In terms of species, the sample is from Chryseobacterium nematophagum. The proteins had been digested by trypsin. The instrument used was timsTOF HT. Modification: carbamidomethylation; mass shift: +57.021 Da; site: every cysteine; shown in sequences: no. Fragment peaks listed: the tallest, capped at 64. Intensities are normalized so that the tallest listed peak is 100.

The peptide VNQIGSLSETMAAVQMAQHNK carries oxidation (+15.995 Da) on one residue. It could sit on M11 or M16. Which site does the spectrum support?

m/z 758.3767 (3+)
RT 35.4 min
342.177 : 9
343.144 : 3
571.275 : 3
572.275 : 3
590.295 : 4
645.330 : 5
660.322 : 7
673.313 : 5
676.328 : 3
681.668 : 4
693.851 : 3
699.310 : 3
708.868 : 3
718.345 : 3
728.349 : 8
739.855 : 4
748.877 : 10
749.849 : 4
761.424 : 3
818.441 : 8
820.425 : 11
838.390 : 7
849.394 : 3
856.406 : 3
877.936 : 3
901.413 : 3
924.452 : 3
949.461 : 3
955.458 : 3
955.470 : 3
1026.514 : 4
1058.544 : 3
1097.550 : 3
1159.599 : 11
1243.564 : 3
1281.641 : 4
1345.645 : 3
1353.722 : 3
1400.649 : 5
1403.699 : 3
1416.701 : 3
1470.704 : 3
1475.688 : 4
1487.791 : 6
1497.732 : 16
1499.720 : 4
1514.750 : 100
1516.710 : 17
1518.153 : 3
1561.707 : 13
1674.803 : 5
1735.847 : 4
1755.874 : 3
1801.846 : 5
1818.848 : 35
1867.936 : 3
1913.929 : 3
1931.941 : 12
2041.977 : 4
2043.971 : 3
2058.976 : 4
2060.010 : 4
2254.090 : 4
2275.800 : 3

Supporting ion data: y6 at 728.349, y9 at 1026.514 and y10 at 1097.550. Fit: M11, not M16. M11 carries the modification: VNQIGSLSETM[Oxidation]AAVQMAQHNK.

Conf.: 0.99
Labelled peaks: 342.177 b3; 673.313 y12++; 728.349 y6; 856.406 y7; 901.413 y17-NH3++; 955.470 y8; 1026.514 y9; 1097.550 y10; 1281.641 y12-CH4SO; 1345.645 y12; 1400.649 b14-NH3; 1561.707 y14; 1674.803 y15; 1801.846 y17-NH3; 1818.848 y17; 1867.936 y18-CH4SO; 1913.929 y18-H2O; 1931.941 y18; 2041.977 y19-H2O; 2060.010 y19